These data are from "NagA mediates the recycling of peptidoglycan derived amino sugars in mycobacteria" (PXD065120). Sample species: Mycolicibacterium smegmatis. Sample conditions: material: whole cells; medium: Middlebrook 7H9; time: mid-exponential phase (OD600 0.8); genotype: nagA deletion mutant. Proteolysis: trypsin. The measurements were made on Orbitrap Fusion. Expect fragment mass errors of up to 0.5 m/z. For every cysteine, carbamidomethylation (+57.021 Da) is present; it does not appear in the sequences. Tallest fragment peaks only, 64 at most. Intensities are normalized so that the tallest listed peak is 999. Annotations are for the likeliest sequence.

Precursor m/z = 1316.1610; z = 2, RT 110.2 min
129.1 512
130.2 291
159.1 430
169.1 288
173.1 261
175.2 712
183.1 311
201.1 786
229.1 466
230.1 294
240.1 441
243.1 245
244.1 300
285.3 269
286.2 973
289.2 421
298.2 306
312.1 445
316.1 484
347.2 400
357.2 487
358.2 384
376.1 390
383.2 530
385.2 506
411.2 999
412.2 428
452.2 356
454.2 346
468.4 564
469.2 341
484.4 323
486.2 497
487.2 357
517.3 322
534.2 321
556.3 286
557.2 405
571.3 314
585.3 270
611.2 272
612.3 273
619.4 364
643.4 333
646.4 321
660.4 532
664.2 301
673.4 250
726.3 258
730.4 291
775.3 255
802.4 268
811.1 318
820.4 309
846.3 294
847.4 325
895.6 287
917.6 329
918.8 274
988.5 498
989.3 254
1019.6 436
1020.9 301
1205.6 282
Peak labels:
b3: 286.2
a2: 201.1
y1: 175.2
y6: 660.4
b4: 385.2
y10: 988.5
b5: 486.2
b2: 229.1
y3: 347.2
y9: 917.6
b8: 847.4
y8: 846.3
b6: 585.3
y7: 775.3
Ranked matches: {"DLGVTVDFAPVVDVTDAAADTVIGDR": 0.99}
Modified residues: none | Elemental formula: C114H183N29O42 | Calculated monoisotopic mass: 2630.3075 Da | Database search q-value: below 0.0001 | Protein match: beta-N-acetylhexosaminidase (MSMEG_0361, A0QPD6) | Neutral mass: 2630.307 Da | Order not fixed by the main ion series: D1-L2, D7-F8, A9-D16, T21-I23, G24-D25